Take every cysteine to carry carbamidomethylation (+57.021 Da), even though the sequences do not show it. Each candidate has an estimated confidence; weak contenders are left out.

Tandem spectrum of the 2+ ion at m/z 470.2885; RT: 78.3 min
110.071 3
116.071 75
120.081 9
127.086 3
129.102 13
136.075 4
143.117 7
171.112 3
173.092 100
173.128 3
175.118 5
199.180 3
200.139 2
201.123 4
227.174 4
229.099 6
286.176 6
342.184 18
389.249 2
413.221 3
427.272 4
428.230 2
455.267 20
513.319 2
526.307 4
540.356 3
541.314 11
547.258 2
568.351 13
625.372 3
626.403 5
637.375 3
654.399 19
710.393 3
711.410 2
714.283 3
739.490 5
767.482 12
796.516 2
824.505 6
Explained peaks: 116.07 is y1 +P; 173.09 is y2 +G; 286.18 is y3 +L; 200.14 is b2 +KA; 428.23 is b4 +PM; 541.31 is b5 +L; 654.40 is b6 +L; 767.48 is b7 +L; 824.51 is b8 +G; 637.38 is b6-NH3; 513.32 is a5; 626.40 is a6; 739.49 is a7; 143.12 is int(LG-CO); 171.11 is int(LG); 199.18 is int(LL-CO); 227.17 is int(LL); 229.10 is int(PM); 342.18 is int(PML); 413.22 is int(APML); 455.27 is int(PMLL); 568.35 is int(PMLLL); 625.37 is int(PMLLLG)
Suggested sequence: KAPMLLLGP - 99%
Modifications: none
Formula: C44H78N10O10S
Theoretical neutral mass: 938.5623 Da
From protein: TOG domain-containing protein (AXG93_1860s1130, A0A176VEH6)
Protein positions: 345-353
Organism: Marchantia polymorpha
Neutral mass: 938.562 Da
Residues the ladder does not order: K1-A2, P3-M4

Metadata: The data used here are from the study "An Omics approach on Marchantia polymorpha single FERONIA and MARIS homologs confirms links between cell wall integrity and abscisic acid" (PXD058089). Organism of origin: Marchantia polymorpha. Conditions of this sample: run type: fraction series; material: thallus with rhizoids; pooled conditions: Tak-1, Tak-2, Mpfer-1, Mpmri-1; extract: strong cation exchange fractionation; fraction: SCX fraction 8. Proteolysis was carried out with trypsin. Setup: Q Exactive Plus, HCD.